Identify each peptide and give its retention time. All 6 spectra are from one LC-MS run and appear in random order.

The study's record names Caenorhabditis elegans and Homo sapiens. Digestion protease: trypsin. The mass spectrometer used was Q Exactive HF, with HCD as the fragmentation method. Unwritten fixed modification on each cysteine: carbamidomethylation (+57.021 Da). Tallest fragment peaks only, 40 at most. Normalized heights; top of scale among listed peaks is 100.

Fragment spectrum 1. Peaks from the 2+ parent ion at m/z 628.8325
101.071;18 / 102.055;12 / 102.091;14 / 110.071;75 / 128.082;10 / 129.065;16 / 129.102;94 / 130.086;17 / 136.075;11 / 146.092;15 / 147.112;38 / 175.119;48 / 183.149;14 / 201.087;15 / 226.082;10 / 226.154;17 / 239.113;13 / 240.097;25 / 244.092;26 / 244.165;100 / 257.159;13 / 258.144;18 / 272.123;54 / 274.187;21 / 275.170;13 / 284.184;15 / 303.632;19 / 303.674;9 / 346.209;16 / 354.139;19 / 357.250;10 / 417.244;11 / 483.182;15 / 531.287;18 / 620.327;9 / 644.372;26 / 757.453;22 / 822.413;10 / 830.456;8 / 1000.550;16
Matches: {"QQNEILNAAQK": "99%"}
Fragment assignments:
- y1, 147.11
- y2, 275.17
- y3, 346.21
- y4, 417.24
- y5, 531.29
- y6, 644.37
- y7, 757.45
- y9, 1000.55
- y1-H2O, 129.10
- y1-NH3, 130.09
- y2-H2O, 257.16
- y2-NH3, 258.14
- b2-H2O, 239.11
- b2-NH3, 240.10
- b3-NH3, 354.14
- b4-NH3, 483.18
- b7-H2O, 822.41
- a1, 101.07
- imm(E), 102.06
Recorded at 33.5 min

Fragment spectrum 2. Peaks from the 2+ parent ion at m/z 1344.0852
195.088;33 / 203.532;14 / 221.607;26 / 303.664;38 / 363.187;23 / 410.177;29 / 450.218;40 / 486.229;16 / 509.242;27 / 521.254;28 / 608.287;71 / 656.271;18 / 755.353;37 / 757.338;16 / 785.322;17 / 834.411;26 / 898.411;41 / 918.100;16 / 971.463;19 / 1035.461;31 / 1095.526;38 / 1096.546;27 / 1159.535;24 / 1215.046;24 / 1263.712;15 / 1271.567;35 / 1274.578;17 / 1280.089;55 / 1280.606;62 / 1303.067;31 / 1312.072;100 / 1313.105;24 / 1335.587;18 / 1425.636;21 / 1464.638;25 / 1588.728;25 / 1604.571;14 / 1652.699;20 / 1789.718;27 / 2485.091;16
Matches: {"GHSGAVM[+15.9949]ELHYNTDGSM[+15.9949]LFSASTDK": "98%"}
Fragment assignments:
- y3, 363.19
- y4, 450.22
- y5, 521.25
- y6, 608.29
- y7, 755.35
- y11, 1159.54
- y15, 1652.70
- b2, 195.09
- b5, 410.18
- b6, 509.24
- b7, 656.27
- b8, 785.32
- b9, 898.41
- b10, 1035.46
- y11-CH4SO, 1095.53
- y14-CH4SO, 1425.64
- b9-CH4SO, 834.41
- b10-CH4SO, 971.46
- b14-CH4SO, 1464.64
- precursor-NH3++, 1335.59
Recorded at 57.7 min

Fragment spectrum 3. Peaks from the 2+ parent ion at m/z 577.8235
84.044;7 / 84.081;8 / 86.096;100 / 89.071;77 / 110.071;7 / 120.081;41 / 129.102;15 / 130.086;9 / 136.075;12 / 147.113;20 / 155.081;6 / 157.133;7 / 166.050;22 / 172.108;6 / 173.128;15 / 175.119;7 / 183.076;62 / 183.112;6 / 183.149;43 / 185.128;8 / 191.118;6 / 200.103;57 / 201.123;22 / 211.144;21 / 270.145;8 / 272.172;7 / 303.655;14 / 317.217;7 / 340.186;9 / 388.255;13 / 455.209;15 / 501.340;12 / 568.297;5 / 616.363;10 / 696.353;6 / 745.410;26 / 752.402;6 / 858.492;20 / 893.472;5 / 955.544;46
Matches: {"AQPLEDLAGLK": "99%"}
Fragment assignments:
- y1, 147.11
- y3, 317.22
- y4, 388.26
- y5, 501.34
- y6, 616.36
- y7, 745.41
- y8, 858.49
- y9, 955.54
- b2, 200.10
- y1-H2O, 129.10
- y1-NH3, 130.09
- b2-NH3, 183.08
- a2, 172.11
- internal LA-CO, 157.13
- internal PL-CO, 183.15
- internal LA, 185.13
- internal PL, 211.14
- internal PLE, 340.19
- internal PLED, 455.21
- internal PLEDL, 568.30
- imm(E-H2O), 84.04
- imm(K-NH3), 84.08
- imm(L/I), 86.10
Recorded at 72.6 min

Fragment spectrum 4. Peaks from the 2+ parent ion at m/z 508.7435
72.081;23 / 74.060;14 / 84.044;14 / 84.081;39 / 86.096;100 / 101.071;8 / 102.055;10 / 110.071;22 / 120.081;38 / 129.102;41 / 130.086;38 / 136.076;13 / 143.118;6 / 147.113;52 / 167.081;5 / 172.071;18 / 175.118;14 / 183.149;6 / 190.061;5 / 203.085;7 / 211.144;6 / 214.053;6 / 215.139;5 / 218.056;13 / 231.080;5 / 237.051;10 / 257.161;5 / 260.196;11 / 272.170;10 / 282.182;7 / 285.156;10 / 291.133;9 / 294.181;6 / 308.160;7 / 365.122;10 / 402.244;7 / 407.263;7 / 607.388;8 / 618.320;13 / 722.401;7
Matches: {"M[+15.9949]M[+15.9949]DSLFLK": "99%"}
Fragment assignments:
- y1, 147.11
- y2, 260.20
- y3, 407.26
- y5, 607.39
- y6, 722.40
- y1-H2O, 129.10
- y1-NH3, 130.09
- b2-CH4SO, 231.08
- imm(K-NH3), 84.08
- imm(L/I), 86.10
- imm(F), 120.08
Recorded at 54.6 min

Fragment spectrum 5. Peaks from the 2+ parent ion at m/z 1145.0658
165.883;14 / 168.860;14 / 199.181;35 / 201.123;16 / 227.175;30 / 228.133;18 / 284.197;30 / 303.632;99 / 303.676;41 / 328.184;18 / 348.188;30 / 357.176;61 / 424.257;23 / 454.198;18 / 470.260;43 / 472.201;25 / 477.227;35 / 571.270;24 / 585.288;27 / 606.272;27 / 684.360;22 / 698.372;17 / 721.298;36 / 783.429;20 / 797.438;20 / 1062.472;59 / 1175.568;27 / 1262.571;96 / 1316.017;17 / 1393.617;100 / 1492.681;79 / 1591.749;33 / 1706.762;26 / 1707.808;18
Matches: {"ILGADLDVVMSLNNLDEESNK": "99%"}
Fragment assignments:
- y3, 348.19
- y4, 477.23
- y5, 606.27
- y6, 721.30
- y9, 1062.47
- y10, 1175.57
- y11, 1262.57
- y12, 1393.62
- y13, 1492.68
- y14, 1591.75
- y15, 1706.76
- b2, 227.18
- b3, 284.20
- b5, 470.26
- b7, 698.37
- b8, 797.44
- a2, 199.18
- internal SL, 201.12
- internal LN, 228.13
- internal LDV, 328.18
- internal LGAD, 357.18
- internal NLDE, 472.20
Recorded at 117.9 min

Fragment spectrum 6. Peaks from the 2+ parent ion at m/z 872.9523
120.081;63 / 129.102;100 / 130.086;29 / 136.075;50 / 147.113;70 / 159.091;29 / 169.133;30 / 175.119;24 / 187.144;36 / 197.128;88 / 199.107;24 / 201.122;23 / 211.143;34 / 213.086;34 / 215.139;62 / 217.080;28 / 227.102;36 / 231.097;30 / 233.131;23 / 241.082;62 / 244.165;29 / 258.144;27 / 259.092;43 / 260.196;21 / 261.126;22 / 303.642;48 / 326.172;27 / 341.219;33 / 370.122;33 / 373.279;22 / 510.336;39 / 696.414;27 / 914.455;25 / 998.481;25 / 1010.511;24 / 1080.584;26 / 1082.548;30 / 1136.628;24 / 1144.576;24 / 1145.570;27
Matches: {"LTESGLSM[+15.9949]VDWHLIK": "99%"}
Fragment assignments:
- y1, 147.11
- y2, 260.20
- y3, 373.28
- y4, 510.34
- y5, 696.41
- y9, 1144.58
- b2, 215.14
- y1-H2O, 129.10
- y1-NH3, 130.09
- y9-CH4SO, 1080.58
- b2-H2O, 197.13
- b3-H2O, 326.17
- a2, 187.14
- internal SGL, 258.14
- imm(W), 159.09
- y9 isotope, 1145.57
Recorded at 82.6 min